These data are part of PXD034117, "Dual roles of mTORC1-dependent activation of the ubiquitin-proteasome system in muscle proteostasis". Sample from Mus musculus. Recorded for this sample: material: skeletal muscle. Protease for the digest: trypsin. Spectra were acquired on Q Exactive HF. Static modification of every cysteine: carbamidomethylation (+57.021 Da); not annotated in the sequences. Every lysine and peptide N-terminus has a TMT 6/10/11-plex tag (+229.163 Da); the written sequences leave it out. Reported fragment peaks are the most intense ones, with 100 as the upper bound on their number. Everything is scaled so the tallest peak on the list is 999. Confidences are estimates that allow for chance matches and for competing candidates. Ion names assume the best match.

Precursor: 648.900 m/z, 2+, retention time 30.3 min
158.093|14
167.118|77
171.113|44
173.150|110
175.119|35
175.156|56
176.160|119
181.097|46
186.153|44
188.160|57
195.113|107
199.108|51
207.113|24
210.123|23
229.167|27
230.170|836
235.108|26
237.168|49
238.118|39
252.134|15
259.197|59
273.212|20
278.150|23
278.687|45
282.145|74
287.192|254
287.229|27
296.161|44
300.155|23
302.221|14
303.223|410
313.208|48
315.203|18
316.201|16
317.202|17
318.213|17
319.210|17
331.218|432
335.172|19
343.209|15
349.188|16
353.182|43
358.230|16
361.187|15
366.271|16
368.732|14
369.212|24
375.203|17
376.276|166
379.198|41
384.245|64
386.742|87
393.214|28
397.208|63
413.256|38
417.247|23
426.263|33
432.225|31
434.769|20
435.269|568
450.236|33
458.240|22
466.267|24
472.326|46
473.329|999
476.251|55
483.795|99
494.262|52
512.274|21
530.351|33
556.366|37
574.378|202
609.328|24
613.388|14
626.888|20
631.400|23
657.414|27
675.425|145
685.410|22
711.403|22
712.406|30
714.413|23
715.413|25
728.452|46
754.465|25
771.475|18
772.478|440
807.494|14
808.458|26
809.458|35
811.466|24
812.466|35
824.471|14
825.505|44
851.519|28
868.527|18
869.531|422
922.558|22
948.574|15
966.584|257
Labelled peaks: {"y(1)+": 376.276, "y(2)+": 473.329, "y(3)+": 574.378, "y(4)+": 675.425, "y(5)+": 772.478, "y(5)++": 386.742, "y(6)+": 869.531, "y(6)++": 435.269, "y(7)+": 966.584, "y(7)++": 483.795, "b(1)+": 331.218, "b(6)+": 824.471, "y(3)-H2O+": 556.366, "y(4)-H2O+": 657.414, "y(5)-H2O+": 754.465, "y(6)-H2O+": 851.519, "y(6)-H2O++": 426.263, "y(7)-H2O+": 948.574, "a(1)+": 303.223, "internal-PP-CO": 167.118, "internal-PT-CO": 171.113, "internal-PT-H2O": 181.097, "internal-PP": 195.113, "internal-PT": 199.108, "internal-PPT-H2O": 278.150, "internal-PTT-H2O": 282.145, "internal-PPT": 296.161, "internal-PTT": 300.155, "internal-PPPT": 393.214, "internal-PPTT": 397.208, "internal-PPPTT": 494.262, "whole tag": 230.170}
Best hit: TPPPTTPK
Probability correct: 99%
Mods: only the fixed ones
Formula: C54[13C]8H103N11[15N]2O16
Bond coverage: 7 of 7
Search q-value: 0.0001
Protein: Synaptopodin 2-like protein (Synpo2l, Q8BWB1)
Protein positions: 710-717
Order not fixed by the main ion series: none